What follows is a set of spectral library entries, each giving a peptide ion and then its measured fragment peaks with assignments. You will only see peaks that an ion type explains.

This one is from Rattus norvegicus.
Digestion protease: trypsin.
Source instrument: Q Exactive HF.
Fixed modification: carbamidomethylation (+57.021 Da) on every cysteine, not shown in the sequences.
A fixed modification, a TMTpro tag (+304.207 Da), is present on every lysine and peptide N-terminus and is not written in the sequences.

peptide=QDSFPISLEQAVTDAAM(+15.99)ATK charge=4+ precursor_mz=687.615
{120.081, 233} (F immonium)
{173.128, 47} (internal IS-CO)
{183.149, 81} (internal PI-CO)
{200.103, 21} (internal QA)
{201.123, 50} (internal IS)
{211.144, 37} (internal PI)
{217.082, 23} (internal TD)
{219.080, 40} (internal AM(+15.99))
{240.098, 37} (internal EQ-H2O)
{258.109, 45} (internal EQ)
{280.166, 141} (internal PIS-H2O)
{288.119, 34} (internal TDA)
{298.175, 64} (internal PIS)
{305.215, 26} (intact tag)
{311.136, 38} (internal EQA-H2O)
{329.146, 28} (internal EQA)
{330.166, 24} (internal SLE)
{359.155, 30} (internal TDAA)
{451.320, 237} (y1)
{458.225, 36} (internal SLEQ)
{534.358, 30} (y2-H2O)
{540.299, 31} (internal PISLE)
{548.301, 107} (b2)
{552.368, 344} (y2)
{605.395, 55} (y3-H2O)
{607.337, 24} (a3)
{617.322, 139} (b3-H2O)
{623.405, 292} (y3)
{635.333, 293} (b3)
{668.360, 33} (internal PISLEQ)
{706.443, 96} (y4-CH4SO)
{752.430, 30} (y4-H2O)
{754.406, 187} (a4)
{764.390, 138} (b4-H2O)
{770.441, 119} (y4)
{777.479, 68} (y5-CH4SO)
{782.401, 1000} (b4)
{823.467, 23} (y5-H2O)
{841.478, 78} (y5)
{848.516, 30} (y6-CH4SO)
{879.456, 89} (b5)
{912.516, 36} (y6)
{964.546, 44} (a6)
{992.538, 168} (b6)
{1027.542, 37} (y7)
{1061.560, 141} (b7-H2O)
{1064.592, 66} (y8-CH4SO)
{1079.570, 63} (b7)
{1110.579, 30} (y8-H2O)
{1128.589, 74} (y8)
{1174.644, 47} (b8-H2O)
{1192.652, 30} (b8)
{1321.698, 53} (b9)
{1520.792, 73} (b11)
Confidence: 0.99